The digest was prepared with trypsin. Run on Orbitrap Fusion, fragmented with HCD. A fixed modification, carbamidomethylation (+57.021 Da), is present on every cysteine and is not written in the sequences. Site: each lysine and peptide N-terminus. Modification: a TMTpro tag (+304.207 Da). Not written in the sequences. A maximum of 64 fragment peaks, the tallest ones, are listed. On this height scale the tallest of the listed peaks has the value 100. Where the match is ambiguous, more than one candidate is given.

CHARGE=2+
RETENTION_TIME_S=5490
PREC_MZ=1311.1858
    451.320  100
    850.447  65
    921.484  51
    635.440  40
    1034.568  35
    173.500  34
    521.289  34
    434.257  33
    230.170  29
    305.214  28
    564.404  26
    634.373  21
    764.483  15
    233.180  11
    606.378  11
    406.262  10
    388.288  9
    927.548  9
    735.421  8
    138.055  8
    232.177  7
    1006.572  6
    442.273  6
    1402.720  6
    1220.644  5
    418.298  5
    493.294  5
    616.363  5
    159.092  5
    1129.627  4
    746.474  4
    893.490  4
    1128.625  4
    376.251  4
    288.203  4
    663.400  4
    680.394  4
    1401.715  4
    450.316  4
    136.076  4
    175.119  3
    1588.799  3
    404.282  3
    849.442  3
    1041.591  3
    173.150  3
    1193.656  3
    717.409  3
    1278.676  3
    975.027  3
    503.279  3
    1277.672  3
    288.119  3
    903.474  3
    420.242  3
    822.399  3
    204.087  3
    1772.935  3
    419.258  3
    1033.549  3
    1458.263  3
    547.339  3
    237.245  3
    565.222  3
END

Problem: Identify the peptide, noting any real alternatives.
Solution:
* ESITDAIWGSESNYEAIK, 0.99

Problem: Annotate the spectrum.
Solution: y1 451.320, b5 850.447, b6 921.484, y3 635.440, b7 1034.568, b2 521.289, b1 434.257, intact tag 305.214, y2 564.404, b3 634.373, y4 764.483, a3 606.378, a1 406.262, y5 927.548, b4 735.421, a7 1006.572, y10+i 1402.720, b8 1220.644, a2 493.294, b3-H2O 616.363, immonium W 159.092, y7+i 1129.627, y4-H2O 746.474, a6 893.490, y7 1128.625, y10 1401.715, immonium Y 136.076, y6 1041.591, b4-H2O 717.409, b9+i 1278.676, b2-H2O 503.279, b9 1277.672, internal-TDA 288.119, b6-H2O 903.474

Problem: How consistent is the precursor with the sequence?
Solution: Compared with the calculated m/z (1311.1832), the error amounts to +2.0 ppm.

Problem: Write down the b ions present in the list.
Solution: b1, b2, b3, b4, b5, b6, b7, b8 and b9.